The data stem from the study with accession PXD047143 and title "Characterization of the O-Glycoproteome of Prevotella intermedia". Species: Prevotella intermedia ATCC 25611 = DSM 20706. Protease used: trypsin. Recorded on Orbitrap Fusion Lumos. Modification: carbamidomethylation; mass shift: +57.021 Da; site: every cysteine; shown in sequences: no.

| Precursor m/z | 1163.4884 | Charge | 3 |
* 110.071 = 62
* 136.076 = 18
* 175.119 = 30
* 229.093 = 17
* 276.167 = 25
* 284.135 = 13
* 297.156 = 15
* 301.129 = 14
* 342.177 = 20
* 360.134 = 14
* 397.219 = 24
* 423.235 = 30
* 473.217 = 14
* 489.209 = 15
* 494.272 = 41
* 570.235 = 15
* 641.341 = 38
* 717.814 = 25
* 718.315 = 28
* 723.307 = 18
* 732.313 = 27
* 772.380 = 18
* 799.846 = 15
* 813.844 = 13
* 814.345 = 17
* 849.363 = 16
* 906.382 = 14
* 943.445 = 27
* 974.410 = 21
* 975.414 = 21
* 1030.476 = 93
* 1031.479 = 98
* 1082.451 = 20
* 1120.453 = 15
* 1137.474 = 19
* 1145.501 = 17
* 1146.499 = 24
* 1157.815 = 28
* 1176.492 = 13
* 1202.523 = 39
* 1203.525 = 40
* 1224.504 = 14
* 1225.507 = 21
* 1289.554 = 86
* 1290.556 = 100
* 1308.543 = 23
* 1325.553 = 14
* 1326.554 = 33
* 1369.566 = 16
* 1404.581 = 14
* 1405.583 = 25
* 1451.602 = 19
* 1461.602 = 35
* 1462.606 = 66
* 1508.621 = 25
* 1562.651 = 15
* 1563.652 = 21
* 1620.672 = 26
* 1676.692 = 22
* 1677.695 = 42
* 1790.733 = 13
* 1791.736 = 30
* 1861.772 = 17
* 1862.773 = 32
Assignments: y1 +R (175.119), y2 +T (276.167), y3 +F (423.235), y4 +A (494.272), y5 +F (641.341), y6 +M (772.380), y8 +GN (943.445), y9 +S (1030.476), y21^2 (1082.451), y23^2 +ST (1176.492), y25^2 +HY (1326.554), y27^2 +YS (1451.602), y28^2 +N (1508.621), b4 (342.177), b5 +M (473.217), b9 (974.410), b10 +Y (1137.474), b11 +S (1224.504), b12 +T (1325.553), b13 +H (1462.606), b6-NH3 (570.235), b7-H2O (732.313), b10-NH3 (1120.453), parent-NH3^3 (1157.815), GGN internal (229.093), HY internal (301.129), NMN internal (360.134), HYST internal (489.209), immonium H (110.071), immonium Y (136.076), b9 iso1 (975.414), y9 iso1 (1031.479), b11 iso1 (1225.507)
Candidate sequences:
- IGGNMNYSHYSTHAANGGNGKSSDSGNMFAFTR, carrying a potassium ion in place of a proton (+37.956 Da) at an undetermined site 90%
Protein: SusC/RagA family protein (CTM62_06675, A0A2D3L772) | Residues: 409-441